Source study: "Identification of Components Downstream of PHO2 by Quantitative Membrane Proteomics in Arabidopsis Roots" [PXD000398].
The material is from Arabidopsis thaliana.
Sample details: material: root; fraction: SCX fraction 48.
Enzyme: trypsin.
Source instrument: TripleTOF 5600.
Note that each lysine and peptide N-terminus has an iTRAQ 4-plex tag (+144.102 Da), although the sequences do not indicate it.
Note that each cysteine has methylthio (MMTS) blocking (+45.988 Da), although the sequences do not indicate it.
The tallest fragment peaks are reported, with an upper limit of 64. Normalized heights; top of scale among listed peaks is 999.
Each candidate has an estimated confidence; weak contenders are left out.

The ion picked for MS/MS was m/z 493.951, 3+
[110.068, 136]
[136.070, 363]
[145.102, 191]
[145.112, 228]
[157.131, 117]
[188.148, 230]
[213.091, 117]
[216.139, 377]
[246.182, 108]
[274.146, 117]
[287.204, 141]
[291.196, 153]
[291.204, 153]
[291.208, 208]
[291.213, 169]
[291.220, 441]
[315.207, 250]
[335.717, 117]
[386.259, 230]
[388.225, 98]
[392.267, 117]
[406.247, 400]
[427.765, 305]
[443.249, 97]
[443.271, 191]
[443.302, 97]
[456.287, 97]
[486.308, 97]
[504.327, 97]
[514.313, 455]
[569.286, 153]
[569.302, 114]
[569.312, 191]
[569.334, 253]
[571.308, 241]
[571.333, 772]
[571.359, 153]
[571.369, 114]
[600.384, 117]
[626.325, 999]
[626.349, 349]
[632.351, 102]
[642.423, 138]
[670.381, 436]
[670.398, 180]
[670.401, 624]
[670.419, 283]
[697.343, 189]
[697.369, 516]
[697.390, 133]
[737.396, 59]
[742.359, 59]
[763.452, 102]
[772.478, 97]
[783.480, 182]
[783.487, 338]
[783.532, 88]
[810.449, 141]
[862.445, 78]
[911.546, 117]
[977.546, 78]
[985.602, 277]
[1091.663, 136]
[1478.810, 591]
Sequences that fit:
1. AVAGAGVLAGYDK - 0.99
Mods: only the fixed ones
Formula: C61[13C]6H110N16[15N]2O19
Bond coverage: 10 of 12
Observed mass: 1478.831 Da
Order not fixed by the main ion series: A1-A3
Identified fragments: 188.148 -> a_1; 291.213 -> y_1; 386.259 -> b_3; 388.225 -> y_2-H2O; 406.247 -> y_2; 443.271 -> b_4; 514.313 -> b_5; 569.302 -> y_3; 571.333 -> b_6; 626.325 -> y_4; 670.401 -> b_7; 697.369 -> y_5; 783.487 -> b_8; 810.449 -> y_6; 911.546 -> b_10